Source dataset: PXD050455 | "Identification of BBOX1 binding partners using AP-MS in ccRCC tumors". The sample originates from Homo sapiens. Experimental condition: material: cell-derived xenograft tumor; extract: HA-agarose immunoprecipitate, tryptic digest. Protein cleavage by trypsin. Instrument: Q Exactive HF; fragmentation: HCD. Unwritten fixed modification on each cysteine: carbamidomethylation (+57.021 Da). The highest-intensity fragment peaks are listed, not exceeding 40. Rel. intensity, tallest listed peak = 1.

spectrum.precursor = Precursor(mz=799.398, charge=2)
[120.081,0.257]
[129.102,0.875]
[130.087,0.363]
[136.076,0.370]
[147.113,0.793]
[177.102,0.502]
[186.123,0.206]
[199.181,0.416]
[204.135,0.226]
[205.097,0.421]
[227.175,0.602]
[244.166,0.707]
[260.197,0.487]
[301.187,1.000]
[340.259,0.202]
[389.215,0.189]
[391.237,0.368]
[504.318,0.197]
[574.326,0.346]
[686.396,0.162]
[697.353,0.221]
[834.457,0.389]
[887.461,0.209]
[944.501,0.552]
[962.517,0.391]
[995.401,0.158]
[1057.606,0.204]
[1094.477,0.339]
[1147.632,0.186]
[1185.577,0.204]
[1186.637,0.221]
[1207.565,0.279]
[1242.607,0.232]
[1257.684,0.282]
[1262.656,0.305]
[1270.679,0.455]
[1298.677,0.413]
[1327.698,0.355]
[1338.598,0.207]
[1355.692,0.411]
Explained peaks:
* 120.081 = imm. F
* 129.102 = y1-H2O
* 130.087 = y1-NH3
* 147.113 = y1
* 177.102 = a2
* 186.123 = internal-GK
* 205.097 = b2
* 260.197 = y2
* 391.237 = y3
* 504.318 = y4
* 574.326 = y10++
* 697.353 = y12++
* 834.457 = y7
* 962.517 = y8
* 995.401 = b9
* 1094.477 = b10
* 1147.632 = y10
* 1207.565 = b11
* 1262.656 = y11
* 1338.598 = b12
Sequence: GFMDGKQACVLMIK
Match probability: 99%
Could also be: none close
Formula: C69H116N18O19S3; Monoisotopic mass: 1596.7826 Da; Backbone bonds with an ion: 10 of 13; Protein's organism: Homo sapiens; Measured neutral mass: 1596.781 Da